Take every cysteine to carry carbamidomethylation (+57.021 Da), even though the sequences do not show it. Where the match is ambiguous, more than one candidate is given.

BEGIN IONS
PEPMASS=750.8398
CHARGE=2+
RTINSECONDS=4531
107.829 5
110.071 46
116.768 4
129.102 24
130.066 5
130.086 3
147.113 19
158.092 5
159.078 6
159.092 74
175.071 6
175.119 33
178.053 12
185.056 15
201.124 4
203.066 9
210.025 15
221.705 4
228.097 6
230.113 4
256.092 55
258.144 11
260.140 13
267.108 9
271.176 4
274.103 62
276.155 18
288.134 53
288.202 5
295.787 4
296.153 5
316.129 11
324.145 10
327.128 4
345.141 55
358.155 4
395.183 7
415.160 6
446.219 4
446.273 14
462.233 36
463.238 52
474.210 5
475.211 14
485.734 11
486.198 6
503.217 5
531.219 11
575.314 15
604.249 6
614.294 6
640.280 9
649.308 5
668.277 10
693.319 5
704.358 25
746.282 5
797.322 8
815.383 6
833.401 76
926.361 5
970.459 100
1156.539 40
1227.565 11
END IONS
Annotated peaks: 175.119: y(1)+ +R; 288.202: y(2)+ +L; 446.273: y(4)+ +SA; 575.314: y(5)+ +E; 704.358: y(6)+ +E; 833.401: y(7)+ +E; 970.459: y(8)+ +H; 485.734: y(8)++; 1156.539: y(9)+ +W; 1227.565: y(10)+ +A; 614.294: y(10)++; 203.066: b(2)+ +DS; 274.103: b(3)+ +A; 345.141: b(4)+ +A; 531.219: b(5)+ +W; 668.277: b(6)+ +H; 797.322: b(7)+ +E; 926.361: b(8)+ +E; 158.092: y(1)-NH3+; 271.176: y(2)-NH3+; 815.383: y(7)-H2O+; 185.056: b(2)-H2O+; 256.092: b(3)-H2O+; 327.128: b(4)-H2O+; 175.071: a(2)+; 640.280: a(6)+; 159.078: internal SA; 230.113: internal SAA; 267.108: internal HE; 296.153: internal WH-CO; 324.145: internal WH; 395.183: internal AWH; 110.071: immonium H; 159.092: immonium W
Suggested sequence: DSAAWHEEESALR
Reliability: 99%
Modified residues: none
Molecular formula: C63H93N19O24
Theoretical neutral mass: 1499.6641 Da
Cleavages seen: 10 of 12
Order not shown by the fragments: D1-S2, S10-A11

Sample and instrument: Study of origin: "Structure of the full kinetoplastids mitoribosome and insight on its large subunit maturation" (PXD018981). The study covers Leishmania tarentolae and Trypanosoma cruzi cruzi. For digestion, trypsin was used. MS2 spectra: HCD, acquired on Q Exactive.